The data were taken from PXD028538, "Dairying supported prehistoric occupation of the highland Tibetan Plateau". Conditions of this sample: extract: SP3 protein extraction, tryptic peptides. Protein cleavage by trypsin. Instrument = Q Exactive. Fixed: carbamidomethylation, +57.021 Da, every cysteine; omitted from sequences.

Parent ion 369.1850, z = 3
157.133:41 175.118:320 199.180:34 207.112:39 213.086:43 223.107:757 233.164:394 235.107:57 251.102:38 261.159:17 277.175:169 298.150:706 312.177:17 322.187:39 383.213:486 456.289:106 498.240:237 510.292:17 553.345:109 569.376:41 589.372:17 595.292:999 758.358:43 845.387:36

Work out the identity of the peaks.
175.118 y(1), 207.112 int(FS-CO), 213.086 int(PD), 223.107 int(SY-CO), 233.164 a(2), 235.107 int(FS), 251.102 int(SY), 261.159 b(2), 298.150 y(5)++, 312.177 y(2), 383.213 y(3), 498.240 y(4), 595.292 y(5), 758.358 y(6), 845.387 y(7)

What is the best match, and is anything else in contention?
#1 LFSYPDAHR | firm, 99%

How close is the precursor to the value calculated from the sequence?
Using the theoretical m/z of 369.1857, one obtains an error of -1.9 ppm.

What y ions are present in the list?
y1, y2, y3, y4, y5, y6 and y7.

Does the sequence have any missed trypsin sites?
No, none.